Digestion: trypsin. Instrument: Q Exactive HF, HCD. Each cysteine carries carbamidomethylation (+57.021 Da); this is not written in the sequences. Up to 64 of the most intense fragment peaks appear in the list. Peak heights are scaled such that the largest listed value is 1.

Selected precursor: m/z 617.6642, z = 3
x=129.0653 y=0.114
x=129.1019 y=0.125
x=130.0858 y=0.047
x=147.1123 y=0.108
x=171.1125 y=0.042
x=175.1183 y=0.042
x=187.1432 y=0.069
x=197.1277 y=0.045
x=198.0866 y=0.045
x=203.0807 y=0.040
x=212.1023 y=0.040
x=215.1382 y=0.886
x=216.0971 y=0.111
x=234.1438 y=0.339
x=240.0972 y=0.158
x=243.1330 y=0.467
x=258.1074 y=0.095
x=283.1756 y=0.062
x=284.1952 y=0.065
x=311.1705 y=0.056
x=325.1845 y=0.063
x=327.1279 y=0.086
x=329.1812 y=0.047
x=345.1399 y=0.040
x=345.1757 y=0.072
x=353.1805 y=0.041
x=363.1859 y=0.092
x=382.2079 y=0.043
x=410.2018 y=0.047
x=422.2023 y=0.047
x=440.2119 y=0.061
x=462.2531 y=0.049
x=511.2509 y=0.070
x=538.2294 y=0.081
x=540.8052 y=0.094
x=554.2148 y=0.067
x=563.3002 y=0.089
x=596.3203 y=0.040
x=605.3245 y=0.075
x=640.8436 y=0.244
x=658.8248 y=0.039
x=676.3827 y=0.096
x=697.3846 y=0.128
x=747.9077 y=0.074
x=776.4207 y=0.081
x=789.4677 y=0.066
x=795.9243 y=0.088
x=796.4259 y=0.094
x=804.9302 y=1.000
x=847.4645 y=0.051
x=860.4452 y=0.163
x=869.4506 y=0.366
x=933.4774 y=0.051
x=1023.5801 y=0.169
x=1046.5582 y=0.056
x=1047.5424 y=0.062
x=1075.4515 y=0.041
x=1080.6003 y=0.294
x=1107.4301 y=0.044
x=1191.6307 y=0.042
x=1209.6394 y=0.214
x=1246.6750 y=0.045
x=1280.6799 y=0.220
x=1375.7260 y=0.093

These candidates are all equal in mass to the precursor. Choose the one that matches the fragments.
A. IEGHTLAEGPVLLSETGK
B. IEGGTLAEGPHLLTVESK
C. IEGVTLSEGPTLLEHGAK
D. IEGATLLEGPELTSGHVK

Option B. Matched fragment ions of the b and y series: 5 for A, 20 for B, 5 for C and 5 for D.

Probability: 0.99
Peak labels: y1 = 147.1123 | y2 = 234.1438 | y3 = 363.1859 | y4 = 462.2531 | y5 = 563.3002 | y6 = 676.3827 | y7 = 789.4677 | y9 = 1023.5801 | y10 = 1080.6003 | y10^2 = 540.8052 | y11 = 1209.6394 | y11^2 = 605.3245 | y12 = 1280.6799 | y12^2 = 640.8436 | y13^2 = 697.3846 | y14^2 = 747.9077 | y15^2 = 776.4207 | y16^2 = 804.9302 | y17^2 = 869.4506 | b2 = 243.1330 | y1-H2O = 129.1019 | y1-NH3 = 130.0858 | y3-H2O = 345.1757 | y11-H2O = 1191.6307 | y11-H2O^2 = 596.3203 | y16-H2O^2 = 795.9243 | y17-H2O^2 = 860.4452 | b5-H2O = 440.2119 | a2 = 215.1382 | internal GGT-H2O = 198.0866 | internal GGT = 216.0971 | internal AEG-H2O = 240.0972 | internal AEG = 258.1074 | internal GGTL = 329.1812 | internal EGGT = 345.1399 | y16-H2O^2 13C = 796.4259